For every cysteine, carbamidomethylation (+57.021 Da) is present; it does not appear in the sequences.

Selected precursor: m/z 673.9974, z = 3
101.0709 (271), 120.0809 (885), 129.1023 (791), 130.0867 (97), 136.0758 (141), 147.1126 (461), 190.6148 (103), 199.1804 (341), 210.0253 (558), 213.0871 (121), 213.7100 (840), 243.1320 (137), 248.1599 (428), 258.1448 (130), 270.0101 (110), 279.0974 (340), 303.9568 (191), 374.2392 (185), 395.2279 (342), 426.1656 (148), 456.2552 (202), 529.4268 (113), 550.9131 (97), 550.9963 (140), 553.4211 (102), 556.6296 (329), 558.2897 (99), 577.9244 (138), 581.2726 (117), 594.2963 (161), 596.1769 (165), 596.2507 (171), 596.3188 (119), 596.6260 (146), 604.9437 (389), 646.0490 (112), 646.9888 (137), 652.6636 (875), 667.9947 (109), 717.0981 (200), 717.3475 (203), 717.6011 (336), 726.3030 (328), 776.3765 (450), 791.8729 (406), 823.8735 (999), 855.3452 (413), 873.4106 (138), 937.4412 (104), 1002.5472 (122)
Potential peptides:
- RRGDALIEM[Oxidation]ESEQDVQK, 90%
Mods: oxidation on M9 | Monoisotopic mass: 2018.9691 Da | Bond coverage: 6 of 16 | Organism: Mus musculus | Residues whose order the peaks leave open: R1-D4, A5-E8, M9-E10, S11-D14
Peak labels: 101.0709 is imm. Q, 129.1023 is y1-H2O, 130.0867 is y1-NH3, 147.1126 is y1, 243.1320 is b4(2+), 258.1448 is y2-NH3, 374.2392 is y3, 456.2552 is b8(2+), 594.2963 is b10(2+), 652.6636 is p-CH4SO(3+), 667.9947 is p-H2O(3+), 823.8735 is b14(2+), 873.4106 is b15(2+), 937.4412 is b16(2+)

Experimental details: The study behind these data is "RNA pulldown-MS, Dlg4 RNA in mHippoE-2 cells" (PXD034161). Material from Mus musculus was analysed. The sample: strain: mHippoE-2; material: hippocampal cell line lysate; extract: RNA pulldown, streptavidin-agarose, biotin elution. The proteins underwent trypsin digestion. Measured on Q Exactive HF.